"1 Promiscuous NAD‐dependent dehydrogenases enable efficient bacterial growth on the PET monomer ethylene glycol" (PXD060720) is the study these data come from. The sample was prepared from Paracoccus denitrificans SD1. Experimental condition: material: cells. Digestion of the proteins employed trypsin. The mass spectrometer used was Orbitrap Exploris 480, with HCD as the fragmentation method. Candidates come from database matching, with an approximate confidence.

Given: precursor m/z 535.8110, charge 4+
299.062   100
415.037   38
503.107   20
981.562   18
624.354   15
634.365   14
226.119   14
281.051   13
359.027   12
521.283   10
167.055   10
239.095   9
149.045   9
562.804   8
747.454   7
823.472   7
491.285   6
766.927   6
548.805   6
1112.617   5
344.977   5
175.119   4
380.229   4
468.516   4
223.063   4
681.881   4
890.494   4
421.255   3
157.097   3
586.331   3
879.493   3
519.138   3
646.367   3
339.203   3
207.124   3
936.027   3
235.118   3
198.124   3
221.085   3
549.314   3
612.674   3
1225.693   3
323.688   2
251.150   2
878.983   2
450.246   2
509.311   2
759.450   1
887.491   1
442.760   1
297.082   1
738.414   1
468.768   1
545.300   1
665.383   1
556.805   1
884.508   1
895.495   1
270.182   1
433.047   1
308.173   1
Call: VGLPQIGIHLMPHLIAFQR
Probability: 0.99
Modifications: none
Formula: C100H162N28O22S
Matched intensity: 32%
Bonds covered: 16 of 18
Protein match: Transcriptional regulator, LysR family (Pden_0231, A1AYK1)
Residues: 96-114
Organism: Paracoccus denitrificans
Identified fragments: 981.56 y8 | 624.35 y16^3+ | 634.37 y5 | 521.28 y4 | 747.45 y6 | 823.47 y14^2+ | 491.29 y8^2+ | 766.93 y13^2+ | 1112.62 y9 | 175.12 y1 | 468.52 y16^4+ | 681.88 y11^2+ | 421.26 internal IGIH | 157.10 b2 | 646.37 internal PQIGIH | 339.20 internal LPQ | 936.03 y16^2+ | 549.31 y14^3+ | 1225.69 y10 | 878.98 y15-NH3^2+ | 450.25 y3 | 509.31 internal PQIGI | 887.49 y15^2+ | 442.76 y7^2+ | 738.41 y12^2+ | 468.77 y16^4+ iso1 | 556.81 y9^2+ | 884.51 y7 | 270.18 b3 | 308.17 internal GIH